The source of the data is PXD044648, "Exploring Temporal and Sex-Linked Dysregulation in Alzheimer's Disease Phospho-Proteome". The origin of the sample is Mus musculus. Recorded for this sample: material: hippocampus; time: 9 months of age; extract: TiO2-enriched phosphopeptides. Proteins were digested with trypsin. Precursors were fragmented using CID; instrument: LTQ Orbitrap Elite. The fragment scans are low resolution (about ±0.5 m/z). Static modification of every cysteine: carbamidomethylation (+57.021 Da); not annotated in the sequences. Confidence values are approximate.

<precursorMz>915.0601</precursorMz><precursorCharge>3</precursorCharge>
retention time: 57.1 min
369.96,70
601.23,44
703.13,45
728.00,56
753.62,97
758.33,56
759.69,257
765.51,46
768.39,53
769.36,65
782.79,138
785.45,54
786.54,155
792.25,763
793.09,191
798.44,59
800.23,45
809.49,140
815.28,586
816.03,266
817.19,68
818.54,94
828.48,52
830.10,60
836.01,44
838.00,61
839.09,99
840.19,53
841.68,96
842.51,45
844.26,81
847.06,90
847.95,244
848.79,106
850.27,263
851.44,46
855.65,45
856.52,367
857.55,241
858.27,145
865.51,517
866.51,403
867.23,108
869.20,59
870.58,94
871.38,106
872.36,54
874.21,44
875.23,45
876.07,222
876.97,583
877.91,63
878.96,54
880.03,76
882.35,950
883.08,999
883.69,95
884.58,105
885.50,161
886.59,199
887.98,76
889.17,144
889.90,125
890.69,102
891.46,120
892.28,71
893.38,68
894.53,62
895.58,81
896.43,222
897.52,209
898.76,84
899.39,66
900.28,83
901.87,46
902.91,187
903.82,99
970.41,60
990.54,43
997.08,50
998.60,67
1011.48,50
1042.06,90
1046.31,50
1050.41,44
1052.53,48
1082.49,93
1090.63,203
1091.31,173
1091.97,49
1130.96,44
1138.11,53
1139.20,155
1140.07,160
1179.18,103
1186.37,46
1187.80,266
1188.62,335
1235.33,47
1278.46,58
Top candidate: MAS[+79.9663]PPPSGPPSAAHTPFHQS[+79.9663]PVEEK (strong, 90%); alternatively MAS[+79.9663]PPPSGPPSAAHT[+79.9663]PFHQSPVEEK (very weak, 5%)
Positional isomers that this scan does not fully resolve.
Modified residues: phosphorylation on S3 and phosphorylation on S20; Precursor error: +1.3 ppm; Share of listed intensity explained: 28%; From protein: Microtubule-associated protein 1A (Map1a, Q9QYR6); Location: 989-1013; Neutral mass: 2742.158 Da; Order taken from the database: M1-A2, G8-A13, H14-P16, F17-H18, P21-K25
What each peak is for the first candidate:
y5: 601.23
y6: 768.39
y7: 896.43
y12^2+: 758.33
y18^2+: 998.60
y19^2+: 1042.06
y20^2+: 1090.63
y21^2+: 1139.20
y22^2+: 1187.80
y22^3+: 792.25
y23^3+: 847.95
b3: 369.96
b16^2+: 782.79
y7-H3PO4: 798.44
y9-H3PO4: 1082.49
y23-H3PO4^3+: 815.28
b17-H2O^2+: 847.06
prec-H3PO4^3+: 882.35